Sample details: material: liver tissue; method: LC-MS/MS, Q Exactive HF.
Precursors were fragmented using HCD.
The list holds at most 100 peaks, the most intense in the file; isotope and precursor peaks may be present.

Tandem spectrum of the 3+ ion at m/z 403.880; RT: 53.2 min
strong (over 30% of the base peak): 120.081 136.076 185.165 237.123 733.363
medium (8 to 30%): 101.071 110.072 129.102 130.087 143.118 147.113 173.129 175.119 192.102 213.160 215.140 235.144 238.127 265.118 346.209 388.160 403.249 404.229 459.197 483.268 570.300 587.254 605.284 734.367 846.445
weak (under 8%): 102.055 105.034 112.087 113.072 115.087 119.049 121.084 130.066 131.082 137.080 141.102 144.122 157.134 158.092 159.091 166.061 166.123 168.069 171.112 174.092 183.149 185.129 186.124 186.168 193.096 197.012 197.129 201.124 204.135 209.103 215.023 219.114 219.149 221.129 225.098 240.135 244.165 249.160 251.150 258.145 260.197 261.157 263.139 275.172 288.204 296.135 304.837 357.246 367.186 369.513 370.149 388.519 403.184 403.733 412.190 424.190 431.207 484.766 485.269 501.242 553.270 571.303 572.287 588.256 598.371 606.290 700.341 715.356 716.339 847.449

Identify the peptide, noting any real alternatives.
TYVIYSHAQK
Chance of being right: 0.99
Other contenders: none

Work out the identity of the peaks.
101.071 is imm(Q), 110.072 is imm(H), 129.102 is y1-H2O+, 130.087 is y1-NH3+, 136.076 is imm(Y), 137.080 is imm(Y) isotope, 147.113 is y1+, 185.165 is int. VI-CO, 186.168 is int. VI-CO isotope, 209.103 is int. HA, 213.160 is int. VI, 225.098 is int. SH, 235.144 is int. YV-CO, 237.123 is a2+, 238.127 is a2+ isotope, 258.145 is y2-NH3+, 263.139 is int. YV, 265.118 is b2+, 275.172 is y2+, 296.135 is int. SHA, 346.209 is y3+, 367.186 is y6++, 370.149 is int. YSH-H2O, 388.160 is int. YSH, 459.197 is int. YSHA, 483.268 is y4+, 501.242 is int. IYSH, 553.270 is y5-NH3+, 570.300 is y5+, 571.303 is y5+ isotope, 715.356 is y6-H2O+, 716.339 is y6-NH3+, 733.363 is y6+, 734.367 is y6+ isotope, 846.445 is y7+, 847.449 is y7+ isotope

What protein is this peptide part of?
Glycine N-acyltransferase (GLYAT, Q6IB77), residues 244 to 253.

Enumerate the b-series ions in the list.
b2.